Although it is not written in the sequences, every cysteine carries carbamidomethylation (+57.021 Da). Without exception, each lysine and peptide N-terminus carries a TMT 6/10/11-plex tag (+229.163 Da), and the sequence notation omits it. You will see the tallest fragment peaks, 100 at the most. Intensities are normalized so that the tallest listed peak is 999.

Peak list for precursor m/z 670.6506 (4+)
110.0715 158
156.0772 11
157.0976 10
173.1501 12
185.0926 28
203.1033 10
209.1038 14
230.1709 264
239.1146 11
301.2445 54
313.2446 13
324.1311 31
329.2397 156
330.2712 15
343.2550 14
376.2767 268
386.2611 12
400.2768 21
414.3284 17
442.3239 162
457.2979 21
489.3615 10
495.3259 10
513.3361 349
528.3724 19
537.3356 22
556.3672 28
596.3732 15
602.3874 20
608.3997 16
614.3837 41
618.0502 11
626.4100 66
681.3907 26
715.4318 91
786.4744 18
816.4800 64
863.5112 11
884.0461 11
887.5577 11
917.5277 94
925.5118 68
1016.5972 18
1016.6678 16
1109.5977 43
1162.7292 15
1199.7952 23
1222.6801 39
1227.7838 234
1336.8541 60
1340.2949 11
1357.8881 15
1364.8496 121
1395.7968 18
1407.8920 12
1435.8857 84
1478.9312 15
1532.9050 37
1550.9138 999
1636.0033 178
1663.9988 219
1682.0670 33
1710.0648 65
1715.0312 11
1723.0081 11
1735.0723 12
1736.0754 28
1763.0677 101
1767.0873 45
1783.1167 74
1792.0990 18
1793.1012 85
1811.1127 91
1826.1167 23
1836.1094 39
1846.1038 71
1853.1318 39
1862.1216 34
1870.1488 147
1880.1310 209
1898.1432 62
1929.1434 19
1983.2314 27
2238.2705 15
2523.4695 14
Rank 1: VIPSPFKHADIVTTTTHK
Confidence: 99%
Other candidates: none
Modified residues: only the fixed ones
Elemental formula: C115[13C]12H206N27[15N]3O32
Theoretical neutral mass: 2678.5728 Da
Intensity explained: 74%
Bonds covered: 14 of 17
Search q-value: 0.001
Observed mass: 2678.573 Da
Ions assigned: 1550.9138: b10; 513.3361: y2; 376.2767: y1; 230.1709: tag ion; 1227.7838: b7; 1663.9988: b11; 1636.0033: a11; 442.3239: b2; 110.0715: imm(H); 329.2397: b1; 1364.8496: b8; 1763.0677: b12; 917.5277: y6; 715.4318: y4; 1435.8857: b9; 1846.1038: b13-H2O; 925.5118: internal-PFKHAD; 626.4100: b4; 816.4800: y5; 1336.8541: a8; 301.2445: a1; 614.3837: y3; 1532.9050: b10-H2O; 324.1311: internal-HAD; 185.0926: internal-PS; 681.3907: internal-KHAD; 1199.7952: a7; 602.3874: internal-PFK; 1016.5972: y7; 786.4744: internal-PSPFK; 414.3284: a2; 608.3997: b4-H2O; 596.3732: y3-H2O; 2238.2705: y16; 209.1038: internal-HA; 1735.0723: a12; 1407.8920: a9; 239.1146: internal-TH; 1340.2949: parent++; 203.1033: internal-TT; 495.3259: y2-H2O; 157.0976: internal-PS-CO

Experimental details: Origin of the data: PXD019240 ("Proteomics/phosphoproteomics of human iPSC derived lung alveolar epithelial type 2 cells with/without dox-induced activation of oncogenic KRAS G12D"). Species sampled: Homo sapiens. The proteins were cleaved with trypsin. Spectra were acquired on Q Exactive HF-X. Charge deconvolution was applied to those fragments whose charge was readable.